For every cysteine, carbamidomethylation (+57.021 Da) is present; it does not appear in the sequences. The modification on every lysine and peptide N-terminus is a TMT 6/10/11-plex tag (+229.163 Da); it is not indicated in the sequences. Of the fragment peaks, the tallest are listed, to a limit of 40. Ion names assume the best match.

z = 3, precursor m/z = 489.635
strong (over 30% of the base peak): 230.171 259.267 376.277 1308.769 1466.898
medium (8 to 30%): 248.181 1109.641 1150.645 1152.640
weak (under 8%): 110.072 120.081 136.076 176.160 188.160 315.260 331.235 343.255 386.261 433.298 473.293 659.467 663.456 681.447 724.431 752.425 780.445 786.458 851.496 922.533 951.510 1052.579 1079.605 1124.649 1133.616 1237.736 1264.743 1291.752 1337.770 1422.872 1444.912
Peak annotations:
* 376.277 = y1
* 433.298 = y2
* 659.467 = y4
* 1124.649 = y8
* 343.255 = b1
* 315.260 = a1
* 1466.898 = precursor
* 230.171 = whole tag
Top hit: LTVNELLGK, carrying a sodium ion in place of a proton (+21.982 Da) at an undetermined site (30%)
Observed mass: 1465.883 Da

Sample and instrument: Organism(s): Bacillus subtilis PY79. Protein cleavage by trypsin. Data were collected on Orbitrap Fusion.